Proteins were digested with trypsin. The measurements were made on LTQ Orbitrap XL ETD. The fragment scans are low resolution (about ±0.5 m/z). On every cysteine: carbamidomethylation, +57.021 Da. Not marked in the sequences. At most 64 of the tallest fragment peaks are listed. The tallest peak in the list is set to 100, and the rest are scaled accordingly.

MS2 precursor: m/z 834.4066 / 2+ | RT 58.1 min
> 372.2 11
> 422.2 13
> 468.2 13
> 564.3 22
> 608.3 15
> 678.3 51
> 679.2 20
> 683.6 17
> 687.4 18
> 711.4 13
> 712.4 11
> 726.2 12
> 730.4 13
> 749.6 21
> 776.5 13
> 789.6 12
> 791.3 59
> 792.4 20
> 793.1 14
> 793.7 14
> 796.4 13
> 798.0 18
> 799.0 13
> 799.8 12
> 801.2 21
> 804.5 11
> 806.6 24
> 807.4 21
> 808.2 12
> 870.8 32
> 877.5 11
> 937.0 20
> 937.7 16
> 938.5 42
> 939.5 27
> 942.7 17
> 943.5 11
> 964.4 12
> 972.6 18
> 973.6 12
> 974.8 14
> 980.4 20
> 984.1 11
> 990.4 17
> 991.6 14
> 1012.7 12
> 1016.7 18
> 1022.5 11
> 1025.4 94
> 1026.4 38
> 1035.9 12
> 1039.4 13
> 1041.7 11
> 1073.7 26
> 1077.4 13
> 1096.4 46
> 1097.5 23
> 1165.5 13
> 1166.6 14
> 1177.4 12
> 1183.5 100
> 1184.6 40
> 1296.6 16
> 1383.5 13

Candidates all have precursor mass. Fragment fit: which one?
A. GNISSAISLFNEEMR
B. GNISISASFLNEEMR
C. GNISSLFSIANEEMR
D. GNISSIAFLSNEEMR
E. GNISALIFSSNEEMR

(B)
Matched ions (b and y): 9 for A, 13 for B, 9 for C, 8 for D and 6 for E.

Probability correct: 99%
Explained peaks: 372.2 -> b4 | 468.2 -> b5-NH3 | 564.3 -> y4 | 678.3 -> y5 | 679.2 -> y5 isotope | 730.4 -> b8 | 791.3 -> y6 | 792.4 -> y6 isotope | 877.5 -> b9 | 938.5 -> y7 | 939.5 -> y7 isotope | 990.4 -> b10 | 991.6 -> b10 isotope | 1025.4 -> y8 | 1026.4 -> y8 isotope | 1096.4 -> y9 | 1097.5 -> y9 isotope | 1165.5 -> y10-H2O | 1183.5 -> y10 | 1184.6 -> y10 isotope | 1296.6 -> y11 | 1383.5 -> y12